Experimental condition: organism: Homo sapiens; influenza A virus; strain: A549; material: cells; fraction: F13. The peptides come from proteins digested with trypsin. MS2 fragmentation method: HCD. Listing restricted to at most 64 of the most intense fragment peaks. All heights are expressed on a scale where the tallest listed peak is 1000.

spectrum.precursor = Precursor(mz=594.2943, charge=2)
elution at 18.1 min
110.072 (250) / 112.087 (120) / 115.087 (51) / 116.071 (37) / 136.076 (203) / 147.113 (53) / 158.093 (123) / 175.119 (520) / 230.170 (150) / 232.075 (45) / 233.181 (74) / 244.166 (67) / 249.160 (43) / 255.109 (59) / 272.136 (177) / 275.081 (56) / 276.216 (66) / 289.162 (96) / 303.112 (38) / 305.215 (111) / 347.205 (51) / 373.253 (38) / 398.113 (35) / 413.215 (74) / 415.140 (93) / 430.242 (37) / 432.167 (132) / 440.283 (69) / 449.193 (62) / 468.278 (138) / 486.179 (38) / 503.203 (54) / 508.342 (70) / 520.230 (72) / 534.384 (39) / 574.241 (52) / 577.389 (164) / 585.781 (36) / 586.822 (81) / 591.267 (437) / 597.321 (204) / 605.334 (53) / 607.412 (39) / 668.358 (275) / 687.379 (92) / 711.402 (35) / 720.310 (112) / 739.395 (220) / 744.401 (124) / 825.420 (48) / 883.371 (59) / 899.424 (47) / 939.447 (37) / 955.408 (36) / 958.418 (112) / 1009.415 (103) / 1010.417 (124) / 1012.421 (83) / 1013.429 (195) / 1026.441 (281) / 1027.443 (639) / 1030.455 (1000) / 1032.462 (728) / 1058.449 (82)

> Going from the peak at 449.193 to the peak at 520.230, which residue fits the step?
Gap: 71.037 | Match: alanine (A) | Residue mass: 71.037

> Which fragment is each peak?
175.119 → y1
289.162 → y2
449.193 → y3
520.230 → y4
591.267 → y5
720.310 → y6
468.278 → b1
597.321 → b2
668.358 → b3
739.395 → b4
899.424 → b5
158.093 → y1-NH3
272.136 → y2-NH3
432.167 → y3-NH3
503.203 → y4-NH3
574.241 → y5-NH3
440.283 → a1
711.402 → a4
585.781 → precursor-NH3++
303.112 → internal AAC(cam)
112.087 → Imm-R-NH3
136.076 → Imm-Y
305.215 → cleaved tag

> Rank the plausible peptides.
(tmtpro)-YEAAC(cam)NR
Chance of being right: 99%

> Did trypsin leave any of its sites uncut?
It has none.

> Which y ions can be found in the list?
y1, y2, y3, y4, y5 and y6.